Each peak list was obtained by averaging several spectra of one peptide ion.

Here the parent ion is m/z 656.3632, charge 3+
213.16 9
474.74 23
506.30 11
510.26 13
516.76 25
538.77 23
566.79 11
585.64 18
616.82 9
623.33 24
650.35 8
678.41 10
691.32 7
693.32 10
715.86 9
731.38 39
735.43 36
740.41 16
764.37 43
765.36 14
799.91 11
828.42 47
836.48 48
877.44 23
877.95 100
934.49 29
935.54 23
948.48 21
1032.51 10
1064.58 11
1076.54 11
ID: VLVGHPHYEVTGGTILFK
Probability correct: 0.99
Could also be: -
Elemental formula: C93H143N23O24
Share of listed intensity explained: 70%
Cleavages seen: 11 of 17
Residues whose order the peaks leave open: P6-H7, G13-K18
Identified fragments:
213.16  b2
506.30  b5
516.76  b9++
585.64  y16+++
616.82  b11++
623.33  y17+++
650.35  precursor-H2O+++
678.41  y6
731.38  y13++
735.43  y7
740.41  b7
799.91  y14++
828.42  y15++
836.48  y8
877.95  y16++
934.49  y17++
935.54  y9
1032.51  b9
1064.58  y10

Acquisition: Sample origin: Zea mays. Fragment ions were generated by CID.